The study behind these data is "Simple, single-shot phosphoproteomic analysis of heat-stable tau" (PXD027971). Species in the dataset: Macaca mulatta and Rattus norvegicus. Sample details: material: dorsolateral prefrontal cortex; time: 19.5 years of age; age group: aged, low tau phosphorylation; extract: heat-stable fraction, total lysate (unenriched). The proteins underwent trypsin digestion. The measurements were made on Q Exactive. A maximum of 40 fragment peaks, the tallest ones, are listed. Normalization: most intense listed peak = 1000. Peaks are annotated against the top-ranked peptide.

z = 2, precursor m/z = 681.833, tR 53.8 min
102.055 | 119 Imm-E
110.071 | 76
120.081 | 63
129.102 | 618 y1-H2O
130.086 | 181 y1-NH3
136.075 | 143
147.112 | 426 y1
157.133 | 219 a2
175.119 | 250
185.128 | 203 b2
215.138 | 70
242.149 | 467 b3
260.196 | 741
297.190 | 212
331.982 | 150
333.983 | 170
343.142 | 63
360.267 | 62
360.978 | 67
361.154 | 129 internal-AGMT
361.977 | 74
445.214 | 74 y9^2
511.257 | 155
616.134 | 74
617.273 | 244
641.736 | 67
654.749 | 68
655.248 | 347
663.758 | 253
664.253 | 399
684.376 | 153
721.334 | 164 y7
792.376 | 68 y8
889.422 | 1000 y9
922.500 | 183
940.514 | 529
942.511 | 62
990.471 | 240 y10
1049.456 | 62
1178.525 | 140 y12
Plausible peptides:
1) LAGMTPAGEESTAK 99%
Modifications: none; Matched intensity: 46%; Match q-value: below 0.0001; Observed mass: 1361.651 Da